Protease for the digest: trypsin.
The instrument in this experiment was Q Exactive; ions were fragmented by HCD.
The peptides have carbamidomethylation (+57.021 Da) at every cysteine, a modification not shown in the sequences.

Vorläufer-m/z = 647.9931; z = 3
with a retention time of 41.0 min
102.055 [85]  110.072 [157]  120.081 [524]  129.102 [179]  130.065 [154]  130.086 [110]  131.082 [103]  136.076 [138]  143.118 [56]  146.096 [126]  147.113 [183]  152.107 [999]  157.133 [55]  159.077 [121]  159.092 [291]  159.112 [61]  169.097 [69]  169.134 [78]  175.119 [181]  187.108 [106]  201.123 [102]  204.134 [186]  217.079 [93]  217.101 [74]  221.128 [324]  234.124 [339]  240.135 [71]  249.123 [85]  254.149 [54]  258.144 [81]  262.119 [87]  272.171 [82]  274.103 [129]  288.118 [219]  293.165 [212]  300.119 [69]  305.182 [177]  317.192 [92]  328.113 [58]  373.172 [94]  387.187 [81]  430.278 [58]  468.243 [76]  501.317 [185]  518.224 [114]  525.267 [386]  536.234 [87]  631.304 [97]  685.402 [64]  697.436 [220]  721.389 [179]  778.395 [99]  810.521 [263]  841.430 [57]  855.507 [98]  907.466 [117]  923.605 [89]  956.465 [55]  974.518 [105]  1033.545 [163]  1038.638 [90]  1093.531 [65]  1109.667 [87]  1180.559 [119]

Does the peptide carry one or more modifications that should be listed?
The answer is yes: crotonylation on K12.

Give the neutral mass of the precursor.
In daltons, 1940.957, from (m/z − 1.00728) × 3.

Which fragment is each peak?
102.055 -> Imm-E; 120.081 -> Imm-F; 129.102 -> y1-H2O; 130.086 -> y1-NH3; 136.076 -> Imm-Y; 147.113 -> y1; 159.092 -> Imm-W; 187.108 -> y2-NH3; 204.134 -> y2; 221.128 -> a2; 240.135 -> int(ISG-H2O); 249.123 -> b2; 258.144 -> int(ISG); 274.103 -> int(SGE); 288.118 -> int(SEA); 305.182 -> y3; 387.187 -> int(ISGE); 468.243 -> y4; 518.224 -> b5-H2O; 525.267 -> y5; 536.234 -> b5; 631.304 -> b6-H2O; 721.389 -> y6; 907.466 -> y7; 1093.531 -> y9; 1180.559 -> y10

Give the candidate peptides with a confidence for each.
TFSEAIISGEWK[Crotonyl]GYTGK
Est. probability: 99%

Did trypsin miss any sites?
No.

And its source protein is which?
Glucose-6-phosphate isomerase (pgi, P0A6T2), residues 129 to 145.

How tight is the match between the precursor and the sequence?
+2.8 ppm, based on a calculated m/z of 647.9913.